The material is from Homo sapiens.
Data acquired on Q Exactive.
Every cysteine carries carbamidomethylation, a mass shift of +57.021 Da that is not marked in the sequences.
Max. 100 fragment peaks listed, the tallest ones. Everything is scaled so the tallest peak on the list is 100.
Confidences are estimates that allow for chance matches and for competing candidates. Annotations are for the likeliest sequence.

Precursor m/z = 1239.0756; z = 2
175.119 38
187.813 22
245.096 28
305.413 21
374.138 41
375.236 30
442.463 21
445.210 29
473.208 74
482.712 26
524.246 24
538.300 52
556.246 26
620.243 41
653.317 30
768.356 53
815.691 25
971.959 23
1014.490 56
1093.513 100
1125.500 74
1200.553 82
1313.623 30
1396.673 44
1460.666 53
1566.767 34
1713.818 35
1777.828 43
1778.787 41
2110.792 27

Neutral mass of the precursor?
Multiplying (m/z − 1.00728) by 2 gives a neutral mass of 2476.137 Da.

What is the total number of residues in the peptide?
It has 22 residues.

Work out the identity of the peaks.
175.119  y1
375.236  y3
538.300  y4
653.317  y5
768.356  y6
1014.490  y8
1200.553  y10
1313.623  y11
1460.666  y12
1777.828  y15
1125.500  y19^2+
1396.673  y12-CH4SO
1566.767  y14-CH4SO
1713.818  y15-CH4SO
1093.513  y19-CH4SO^2+
245.096  PM(+15.99) internal
374.138  PM(+15.99)E internal
473.208  VPM(+15.99)E internal
620.243  PM(+15.99)EVM(+15.99) internal

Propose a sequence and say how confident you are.
AGVPM(+15.99)EVM(+15.99)GLM(+15.99)LGEFVDDYTVR
Confidence: firm